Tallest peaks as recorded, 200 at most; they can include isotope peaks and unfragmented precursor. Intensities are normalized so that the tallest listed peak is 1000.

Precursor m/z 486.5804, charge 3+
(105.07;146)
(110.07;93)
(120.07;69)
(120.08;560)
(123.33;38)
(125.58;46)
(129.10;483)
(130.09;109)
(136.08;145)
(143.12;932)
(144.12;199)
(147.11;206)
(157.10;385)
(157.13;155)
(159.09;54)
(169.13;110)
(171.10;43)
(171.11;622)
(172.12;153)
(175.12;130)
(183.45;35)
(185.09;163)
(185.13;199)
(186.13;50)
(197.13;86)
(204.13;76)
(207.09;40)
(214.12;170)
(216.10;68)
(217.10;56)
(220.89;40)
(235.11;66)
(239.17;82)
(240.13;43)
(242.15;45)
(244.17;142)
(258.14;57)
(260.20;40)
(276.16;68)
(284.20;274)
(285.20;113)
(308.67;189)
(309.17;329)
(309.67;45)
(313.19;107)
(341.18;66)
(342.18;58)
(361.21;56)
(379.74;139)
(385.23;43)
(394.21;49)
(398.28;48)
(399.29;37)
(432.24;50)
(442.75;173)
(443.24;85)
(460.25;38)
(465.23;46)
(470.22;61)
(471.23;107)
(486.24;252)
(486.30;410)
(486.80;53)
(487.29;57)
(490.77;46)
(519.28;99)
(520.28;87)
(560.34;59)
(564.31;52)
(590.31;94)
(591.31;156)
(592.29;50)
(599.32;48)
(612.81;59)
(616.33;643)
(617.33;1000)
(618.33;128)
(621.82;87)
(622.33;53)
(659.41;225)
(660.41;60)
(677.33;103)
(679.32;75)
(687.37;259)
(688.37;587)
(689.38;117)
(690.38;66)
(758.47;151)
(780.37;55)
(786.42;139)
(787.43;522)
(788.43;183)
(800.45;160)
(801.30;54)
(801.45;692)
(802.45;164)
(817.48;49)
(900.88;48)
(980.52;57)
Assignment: SQDFYEKDKLGK (high)
Elemental formula: C65H100N16O22
Precursor mass error: -0.3 ppm
Matched intensity: 15%
Bond coverage: 7 of 11
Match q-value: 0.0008
Protein match: NADH dehydrogenase [ubiquinone] 1 alpha subcomplex assembly factor 2 (Ndufaf2, Q59J78)
Location: 102-113
Organism: Mus musculus
Measured neutral mass: 1456.719 Da
Stretches of unproven order: S1-Q2, E6-K7, D8-L10
Peak assignments: 120.08: imm(F), 129.10: y1-H2O, 130.09: y1-NH3, 136.08: imm(Y), 147.11: y1, 186.13: y2-H2O, 204.13: y2, 216.10: b2, 490.77: y8^2+, 560.34: y5, 564.31: y9^2+, 612.81: y10-H2O^2+, 621.82: y10^2+, 677.33: y11-NH3^2+, 800.45: y7-NH3, 817.48: y7
Likely also present: GGVVGIKVDK (2+, m/z 486.30): 214.12: b3, 313.19: b4, 361.21: y3, 659.41: y6, 758.47: y7

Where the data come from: Derived from Mus musculus. Digest: trypsin.